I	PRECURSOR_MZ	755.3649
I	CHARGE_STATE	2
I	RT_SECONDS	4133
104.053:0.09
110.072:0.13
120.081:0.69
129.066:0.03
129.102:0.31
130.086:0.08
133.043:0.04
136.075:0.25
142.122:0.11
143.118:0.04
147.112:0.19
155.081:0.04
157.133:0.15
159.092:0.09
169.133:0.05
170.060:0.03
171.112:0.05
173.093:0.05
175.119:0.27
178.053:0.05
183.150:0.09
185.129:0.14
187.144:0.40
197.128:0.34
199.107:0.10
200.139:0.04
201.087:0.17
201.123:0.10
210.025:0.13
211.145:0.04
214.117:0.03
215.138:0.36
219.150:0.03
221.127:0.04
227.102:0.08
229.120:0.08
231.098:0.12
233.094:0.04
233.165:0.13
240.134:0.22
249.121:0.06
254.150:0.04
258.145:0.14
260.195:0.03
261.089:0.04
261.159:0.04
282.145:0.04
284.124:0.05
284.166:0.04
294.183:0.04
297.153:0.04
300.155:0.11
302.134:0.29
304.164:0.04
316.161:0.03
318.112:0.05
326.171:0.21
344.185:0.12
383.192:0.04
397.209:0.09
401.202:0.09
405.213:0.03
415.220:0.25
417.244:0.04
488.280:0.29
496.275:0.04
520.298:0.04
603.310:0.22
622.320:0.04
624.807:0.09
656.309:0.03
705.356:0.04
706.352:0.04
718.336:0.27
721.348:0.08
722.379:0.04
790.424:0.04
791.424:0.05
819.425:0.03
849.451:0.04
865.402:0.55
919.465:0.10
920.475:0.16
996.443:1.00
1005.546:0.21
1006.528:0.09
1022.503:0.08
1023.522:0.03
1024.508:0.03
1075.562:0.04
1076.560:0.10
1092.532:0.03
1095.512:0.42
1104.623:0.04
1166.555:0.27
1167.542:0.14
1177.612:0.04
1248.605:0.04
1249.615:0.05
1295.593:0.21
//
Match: LTEAVMFDDAIER - 99%
Chemical formula: C65H104N16O23S
Backbone bonds with an ion: 11 of 12
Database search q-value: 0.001
Fragment matches:
175.119: y1
304.164: y2
417.244: y3
488.280: y4
603.310: y5
718.336: y6
865.402: y7
996.443: y8
1095.512: y9
1166.555: y10
1295.593: y11
215.138: b2
344.185: b3
415.220: b4
197.128: b2-H2O
326.171: b3-H2O
397.209: b4-H2O
496.275: b5-H2O
187.144: a2
143.118: int(AV-CO)
157.133: int(AI-CO)
171.112: int(AV)
173.093: int(EA-CO)
185.129: int(AI)
201.087: int(EA)
231.098: int(TE)
282.145: int(EAV-H2O)
284.124: int(TEA-H2O)
300.155: int(EAV)
302.134: int(TEA)
401.202: int(TEAV)
104.053: immonium M
120.081: immonium F

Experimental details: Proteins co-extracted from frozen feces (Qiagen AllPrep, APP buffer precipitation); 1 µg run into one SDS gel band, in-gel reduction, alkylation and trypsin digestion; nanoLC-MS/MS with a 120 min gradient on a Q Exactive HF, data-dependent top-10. Experimental condition: organism: human gut metagenome; material: feces; clinical group: healthy; extract: protein fraction from sequential DNA/RNA/protein extraction, in-gel tryptic digest. The peptides come from proteins digested with trypsin. The instrument in this experiment was Q Exactive HF.